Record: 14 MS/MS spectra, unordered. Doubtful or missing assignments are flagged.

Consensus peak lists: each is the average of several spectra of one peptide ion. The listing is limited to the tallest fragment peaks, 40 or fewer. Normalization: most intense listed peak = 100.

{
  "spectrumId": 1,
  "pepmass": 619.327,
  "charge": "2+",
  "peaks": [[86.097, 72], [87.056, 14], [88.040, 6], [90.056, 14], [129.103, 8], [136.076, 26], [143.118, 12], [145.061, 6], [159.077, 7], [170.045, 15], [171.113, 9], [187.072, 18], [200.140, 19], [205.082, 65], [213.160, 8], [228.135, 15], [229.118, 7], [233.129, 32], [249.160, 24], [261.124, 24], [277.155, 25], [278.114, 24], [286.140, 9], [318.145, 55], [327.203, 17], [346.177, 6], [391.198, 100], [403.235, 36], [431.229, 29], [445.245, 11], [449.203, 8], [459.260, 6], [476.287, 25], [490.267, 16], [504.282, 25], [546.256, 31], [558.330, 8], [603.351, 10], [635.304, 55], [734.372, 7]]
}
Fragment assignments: 90.056 y1, 205.082 y2, 635.304 y6, 734.372 y7, 277.155 b2, 391.198 b3, 504.282 b4, 603.351 b5, 187.072 y2-H2O, 249.160 a2, 476.287 a4, 143.118 int. GI-CO, 171.113 int. GI, 200.140 int. NI-CO, 213.160 int. IV, 228.135 int. NI, 229.118 int. ID, 233.129 int. PY-CO, 261.124 int. PY, 278.114 int. YN, 286.140 int. GID, 318.145 int. PYG, 327.203 int. NIV, 431.229 int. PYGI, 449.203 int. YGID, 490.267 int. YNIV, 546.256 int. PYGID, 86.097 L/I immonium, 87.056 N immonium, 88.040 D immonium, 136.076 Y immonium
Likeliest peptide: LYNIVPYGIDA
Probability: 99%
From protein: Serine hydroxymethyltransferase (glyA, P0A825)

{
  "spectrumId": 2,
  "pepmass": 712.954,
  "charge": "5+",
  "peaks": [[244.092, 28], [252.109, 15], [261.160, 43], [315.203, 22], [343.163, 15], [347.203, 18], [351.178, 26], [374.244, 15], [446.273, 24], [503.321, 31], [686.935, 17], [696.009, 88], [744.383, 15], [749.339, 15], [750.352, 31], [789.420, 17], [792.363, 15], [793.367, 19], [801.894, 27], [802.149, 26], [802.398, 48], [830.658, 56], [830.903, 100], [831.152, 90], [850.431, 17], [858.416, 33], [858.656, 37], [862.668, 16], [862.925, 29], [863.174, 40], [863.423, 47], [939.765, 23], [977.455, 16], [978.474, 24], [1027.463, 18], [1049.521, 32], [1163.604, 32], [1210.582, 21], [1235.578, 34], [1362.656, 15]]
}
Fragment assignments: 503.321 y5, 850.431 y15^2, 696.009 y18^3, 978.474 y24^3, 977.455 y17-NH3^2
Likeliest peptide: LQDGTLLNRYWDDRDTPRPESWVEDIATAK
Probability: 60%
Not ruled out: something else (confidence 40%)

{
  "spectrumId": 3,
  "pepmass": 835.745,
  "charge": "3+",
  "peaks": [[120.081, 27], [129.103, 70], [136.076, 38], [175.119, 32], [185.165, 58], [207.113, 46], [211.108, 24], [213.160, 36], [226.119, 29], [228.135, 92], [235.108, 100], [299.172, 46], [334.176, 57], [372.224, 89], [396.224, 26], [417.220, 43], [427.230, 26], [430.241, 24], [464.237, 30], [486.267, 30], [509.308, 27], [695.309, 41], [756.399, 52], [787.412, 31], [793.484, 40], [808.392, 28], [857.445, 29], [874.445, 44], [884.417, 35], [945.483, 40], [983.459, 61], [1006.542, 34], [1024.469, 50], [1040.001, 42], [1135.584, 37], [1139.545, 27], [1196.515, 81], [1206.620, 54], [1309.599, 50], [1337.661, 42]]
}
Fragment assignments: 175.119 y1, 417.220 y3, 695.309 y5, 808.392 y6, 1024.469 y8, 1196.515 y10, 1309.599 y11, 983.459 y17^2, 1040.001 y18^2, 1139.545 y20^2, 228.135 b2, 299.172 b3, 427.230 b4, 211.108 b2-NH3, 136.076 Y immonium
Likeliest peptide: LNAQLAQAEEKLGDSELYDQNR
Probability: 99%

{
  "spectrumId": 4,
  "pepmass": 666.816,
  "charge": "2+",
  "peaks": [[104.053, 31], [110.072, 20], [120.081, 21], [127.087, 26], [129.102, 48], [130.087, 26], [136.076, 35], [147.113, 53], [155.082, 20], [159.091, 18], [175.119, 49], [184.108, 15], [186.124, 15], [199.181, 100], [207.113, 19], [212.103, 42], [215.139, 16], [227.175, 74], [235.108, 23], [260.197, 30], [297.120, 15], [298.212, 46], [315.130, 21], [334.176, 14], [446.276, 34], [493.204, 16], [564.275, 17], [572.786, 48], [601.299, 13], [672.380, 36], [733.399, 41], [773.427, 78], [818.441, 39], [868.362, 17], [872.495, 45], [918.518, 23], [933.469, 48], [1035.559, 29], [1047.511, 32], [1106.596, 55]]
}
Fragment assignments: 147.113 y1, 260.197 y2, 446.276 y3, 818.441 y7, 933.469 y8, 1047.511 y9, 572.786 y10^2, 601.299 y11^2, 129.102 y1-H2O, 130.087 y1-NH3, 564.275 y10-NH3^2, 104.053 M immonium, 159.091 W immonium
Likeliest peptide: MGPNN[+0.9840]GSEVWLK
Probability: 80%
Not ruled out: MGPDNGSEVWLK (confidence 15%)

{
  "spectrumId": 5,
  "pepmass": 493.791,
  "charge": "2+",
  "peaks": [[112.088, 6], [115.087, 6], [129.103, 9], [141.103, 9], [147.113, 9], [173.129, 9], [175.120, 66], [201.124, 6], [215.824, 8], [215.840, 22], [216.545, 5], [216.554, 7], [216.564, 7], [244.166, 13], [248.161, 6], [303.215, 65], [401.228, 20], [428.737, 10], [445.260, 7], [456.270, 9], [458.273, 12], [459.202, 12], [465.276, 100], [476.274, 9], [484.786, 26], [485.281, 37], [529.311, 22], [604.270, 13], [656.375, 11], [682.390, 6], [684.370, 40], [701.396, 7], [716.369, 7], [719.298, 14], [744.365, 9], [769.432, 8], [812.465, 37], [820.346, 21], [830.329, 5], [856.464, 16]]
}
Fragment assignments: 175.120 y1, 303.215 y2, 529.311 y4, 201.124 b2, 458.273 b4, 684.370 b6, 812.465 b7, 769.432 y6-NH3, 856.464 y7-NH3, 428.737 y7-NH3^2, 173.129 a2, 656.375 a6, 484.786 prec-H2O^2, 485.281 prec-NH3^2, 112.088 R-NH3 immonium
Likeliest peptide: LSTRPEKR
Probability: 99%
From protein: Threonine--tRNA ligase (thrS, P0A8M3)

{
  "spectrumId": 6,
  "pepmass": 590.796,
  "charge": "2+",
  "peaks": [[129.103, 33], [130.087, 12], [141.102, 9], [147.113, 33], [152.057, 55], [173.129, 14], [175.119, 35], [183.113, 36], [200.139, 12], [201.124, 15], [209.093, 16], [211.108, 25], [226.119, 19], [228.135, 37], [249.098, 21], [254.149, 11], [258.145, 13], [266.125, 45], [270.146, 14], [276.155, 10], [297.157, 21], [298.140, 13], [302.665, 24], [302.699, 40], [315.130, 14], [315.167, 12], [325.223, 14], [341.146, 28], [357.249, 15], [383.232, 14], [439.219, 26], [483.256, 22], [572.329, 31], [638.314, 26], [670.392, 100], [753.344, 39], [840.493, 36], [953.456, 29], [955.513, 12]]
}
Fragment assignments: 147.113 y1, 276.155 y2, 439.219 y3, 638.314 y5, 753.344 y6, 953.456 y8, 228.135 b2, 315.167 b3, 129.103 y1-H2O, 130.087 y1-NH3, 258.145 y2-H2O, 211.108 b2-NH3, 297.157 b3-H2O, 298.140 b3-NH3, 200.139 a2, 315.130 int. DAQ
Likeliest peptide: LNSLDAQYEK
Probability: 99%

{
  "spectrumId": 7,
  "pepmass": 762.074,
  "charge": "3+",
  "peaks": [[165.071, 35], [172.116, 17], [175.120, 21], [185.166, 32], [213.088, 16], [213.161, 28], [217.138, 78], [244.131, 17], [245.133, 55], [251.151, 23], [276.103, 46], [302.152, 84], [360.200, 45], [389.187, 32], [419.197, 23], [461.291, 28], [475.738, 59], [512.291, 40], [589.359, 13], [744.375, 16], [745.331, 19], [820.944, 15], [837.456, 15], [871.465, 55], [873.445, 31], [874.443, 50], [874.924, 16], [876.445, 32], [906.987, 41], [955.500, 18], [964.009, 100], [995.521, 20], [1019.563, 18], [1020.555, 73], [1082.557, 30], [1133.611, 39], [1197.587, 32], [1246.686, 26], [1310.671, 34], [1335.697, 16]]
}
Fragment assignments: 175.120 y1, 360.200 y3, 820.944 y14^2, 871.465 y15^2, 906.987 y16^2, 964.009 y17^2, 1020.555 y18^2, 245.133 b2, 955.500 y17-NH3^2, 217.138 a2
Likeliest peptide: MLINATQQEELRVALVDGQR
Probability: 90%
From protein: Ribonuclease E (rne, P21513)

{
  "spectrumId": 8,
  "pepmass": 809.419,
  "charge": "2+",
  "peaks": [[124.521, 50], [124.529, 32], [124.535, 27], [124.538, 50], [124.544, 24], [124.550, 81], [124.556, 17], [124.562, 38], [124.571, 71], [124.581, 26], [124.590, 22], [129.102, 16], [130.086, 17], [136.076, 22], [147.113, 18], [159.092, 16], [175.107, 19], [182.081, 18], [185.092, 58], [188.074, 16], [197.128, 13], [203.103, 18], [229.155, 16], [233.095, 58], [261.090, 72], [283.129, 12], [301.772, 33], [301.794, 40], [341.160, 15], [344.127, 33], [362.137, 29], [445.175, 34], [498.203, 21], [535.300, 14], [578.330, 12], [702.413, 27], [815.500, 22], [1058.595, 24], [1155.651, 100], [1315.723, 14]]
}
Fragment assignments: 147.113 y1, 702.413 y6, 815.500 y7, 1058.595 y9, 1155.651 y10, 578.330 y10^2, 261.090 b2, 362.137 b3, 129.102 y1-H2O, 130.086 y1-NH3, 344.127 b3-H2O, 445.175 b4-H2O, 233.095 a2, 341.160 int. PGW, 159.092 W immonium
Likeliest peptide: METTPGWLNSLQLK
Probability: 99%
From protein: AsmA family protein YicH (yicH, P31433)

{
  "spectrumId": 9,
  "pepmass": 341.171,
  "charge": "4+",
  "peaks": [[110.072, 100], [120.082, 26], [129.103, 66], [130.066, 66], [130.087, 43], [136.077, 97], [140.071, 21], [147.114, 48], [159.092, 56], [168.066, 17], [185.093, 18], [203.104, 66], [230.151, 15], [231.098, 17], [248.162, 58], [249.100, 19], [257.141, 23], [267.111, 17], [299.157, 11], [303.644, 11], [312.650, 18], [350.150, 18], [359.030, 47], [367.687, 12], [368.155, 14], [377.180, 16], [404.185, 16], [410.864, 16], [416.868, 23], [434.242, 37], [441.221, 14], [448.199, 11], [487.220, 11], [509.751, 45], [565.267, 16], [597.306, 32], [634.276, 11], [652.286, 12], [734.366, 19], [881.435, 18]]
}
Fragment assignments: 147.114 y1, 248.162 y2, 434.242 y3, 597.306 y4, 299.157 y4^2, 734.366 y5, 367.687 y5^2, 881.435 y6, 441.221 y6^2, 509.751 y7^2, 416.868 y9^3, 129.103 y1-H2O, 130.087 y1-NH3, 230.151 y2-H2O, 565.267 y8-H2O^2, 203.104 int. TE-CO, 231.098 int. TE, 249.100 int. EH-H2O, 267.111 int. EH, 350.150 int. YW, 368.155 int. TEH, 448.199 int. FHY, 634.276 int. FHYW, 110.072 H immonium, 120.082 F immonium, 136.077 Y immonium, 159.092 W immonium
Likeliest peptide: LTEHFHYWTK
Probability: 99%
From protein: Formate dehydrogenase-O major subunit (fdoG, P32176)

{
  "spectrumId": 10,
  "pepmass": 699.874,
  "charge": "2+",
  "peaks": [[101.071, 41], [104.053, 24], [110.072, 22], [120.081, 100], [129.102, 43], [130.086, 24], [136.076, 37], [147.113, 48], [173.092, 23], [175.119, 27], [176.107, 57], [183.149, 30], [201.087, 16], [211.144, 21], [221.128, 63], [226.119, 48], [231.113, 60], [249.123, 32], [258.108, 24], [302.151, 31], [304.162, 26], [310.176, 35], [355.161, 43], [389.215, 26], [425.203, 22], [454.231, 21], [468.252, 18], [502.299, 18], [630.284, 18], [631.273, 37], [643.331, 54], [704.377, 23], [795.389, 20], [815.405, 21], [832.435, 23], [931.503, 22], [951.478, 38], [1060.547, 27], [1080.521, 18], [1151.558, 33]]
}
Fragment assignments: 147.113 y1, 389.215 y3, 502.299 y4, 704.377 y6, 832.435 y7, 931.503 y8, 1060.547 y9, 643.331 y11^2, 211.144 b2, 129.102 y1-H2O, 130.086 y1-NH3, 815.405 y7-NH3, 183.149 a2, 355.161 int. PQE, 454.231 int. PQEV, 101.071 Q immonium, 104.053 M immonium
Likeliest peptide: LPQEVQAMLNQK
Probability: 99%

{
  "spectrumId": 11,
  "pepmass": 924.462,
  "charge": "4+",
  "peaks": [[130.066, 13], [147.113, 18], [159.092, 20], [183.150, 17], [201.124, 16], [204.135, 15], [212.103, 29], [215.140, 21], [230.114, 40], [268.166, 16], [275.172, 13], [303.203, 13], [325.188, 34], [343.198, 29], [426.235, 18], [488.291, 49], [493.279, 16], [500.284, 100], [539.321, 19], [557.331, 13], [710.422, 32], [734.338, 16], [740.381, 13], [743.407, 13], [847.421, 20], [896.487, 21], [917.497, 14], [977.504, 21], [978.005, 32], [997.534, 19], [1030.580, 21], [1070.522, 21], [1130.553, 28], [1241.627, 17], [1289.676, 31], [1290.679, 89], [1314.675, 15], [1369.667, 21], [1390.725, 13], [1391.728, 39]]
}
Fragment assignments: 147.113 y1, 275.172 y2, 500.284 y4, 710.422 y6, 896.487 y8, 997.534 y9, 215.140 b2, 743.407 b7, 1369.667 y25-H2O^2, 325.188 int. ITQ-H2O, 343.198 int. ITQ, 159.092 W immonium
Likeliest peptide: LTTGDRVPVDGEITQGEAWLDEAMLTGEPIPQQK
Probability: 90%
From protein: Copper-exporting P-type ATPase (copA, Q59385)

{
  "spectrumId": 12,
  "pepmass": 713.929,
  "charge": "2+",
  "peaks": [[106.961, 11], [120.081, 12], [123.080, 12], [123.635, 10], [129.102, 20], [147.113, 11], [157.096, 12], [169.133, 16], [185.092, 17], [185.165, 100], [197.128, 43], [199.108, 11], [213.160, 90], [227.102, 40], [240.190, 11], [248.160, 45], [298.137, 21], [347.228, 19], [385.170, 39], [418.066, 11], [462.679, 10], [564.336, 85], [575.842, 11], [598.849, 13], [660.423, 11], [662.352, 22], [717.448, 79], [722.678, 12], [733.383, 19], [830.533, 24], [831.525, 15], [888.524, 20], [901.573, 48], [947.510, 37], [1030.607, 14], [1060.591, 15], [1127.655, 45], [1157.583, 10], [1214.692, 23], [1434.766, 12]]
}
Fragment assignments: 147.113 y1, 248.160 y2, 347.228 y3, 660.423 y6, 717.448 y7, 830.533 y8, 901.573 y9, 1030.607 y10, 1127.655 y11, 564.336 y11^2, 1214.692 y12, 213.160 b2, 129.102 y1-H2O, 598.849 y12-H2O^2, 185.165 a2, 157.096 int. SP-CO, 185.092 int. SP, 199.108 int. PE-CO, 227.102 int. PE, 298.137 int. PEA, 385.170 int. SPEA, 831.525 y8+i
Likeliest peptide: LVSPEAIGSLIVTK
Probability: 99%
From protein: Uncharacterized lipoprotein YedD (yedD, P31063)

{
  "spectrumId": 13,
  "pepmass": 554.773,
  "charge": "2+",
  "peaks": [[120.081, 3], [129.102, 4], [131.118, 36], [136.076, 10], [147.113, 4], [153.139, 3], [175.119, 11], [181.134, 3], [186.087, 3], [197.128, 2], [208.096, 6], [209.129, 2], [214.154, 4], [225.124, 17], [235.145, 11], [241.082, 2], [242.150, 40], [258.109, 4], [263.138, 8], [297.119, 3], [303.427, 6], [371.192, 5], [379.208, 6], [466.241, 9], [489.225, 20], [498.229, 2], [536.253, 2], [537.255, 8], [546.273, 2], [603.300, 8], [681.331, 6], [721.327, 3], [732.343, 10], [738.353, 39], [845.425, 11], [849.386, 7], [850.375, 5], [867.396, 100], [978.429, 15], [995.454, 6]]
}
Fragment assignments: 175.119 y1, 379.208 y3, 466.241 y4, 681.331 y6, 738.353 y7, 867.396 y8, 995.454 y9, 498.229 y9^2, 242.150 b2, 371.192 b3, 721.327 y7-NH3, 849.386 y8-H2O, 850.375 y8-NH3, 978.429 y9-NH3, 489.225 y9-H2O^2, 225.124 b2-NH3, 214.154 a2, 186.087 int. GQ, 258.109 int. QE, 120.081 F immonium
Likeliest peptide: LQEGQSSGFR
Probability: 99%

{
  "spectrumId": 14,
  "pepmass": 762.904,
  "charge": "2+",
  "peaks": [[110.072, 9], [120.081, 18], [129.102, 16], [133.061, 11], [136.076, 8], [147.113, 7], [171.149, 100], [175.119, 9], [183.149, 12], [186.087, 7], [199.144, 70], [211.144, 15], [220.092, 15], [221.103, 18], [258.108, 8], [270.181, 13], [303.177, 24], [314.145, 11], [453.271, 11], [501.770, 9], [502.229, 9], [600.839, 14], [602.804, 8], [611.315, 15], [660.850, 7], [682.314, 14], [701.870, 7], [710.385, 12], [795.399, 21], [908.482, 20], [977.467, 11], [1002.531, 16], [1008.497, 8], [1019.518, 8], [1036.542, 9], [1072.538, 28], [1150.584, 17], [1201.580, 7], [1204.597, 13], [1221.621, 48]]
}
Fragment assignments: 175.119 y1, 303.177 y2, 1072.538 y10, 1201.580 y11, 211.144 b2, 453.271 b4, 183.149 a2
Likeliest peptide: LPIEPISQASAN[+0.9840]QR
Probability: 90%
From protein: ATP-dependent RNA helicase HrpA (hrpA, P43329)

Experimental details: The analysed material came from Escherichia coli. MS2 fragmentation method: HCD.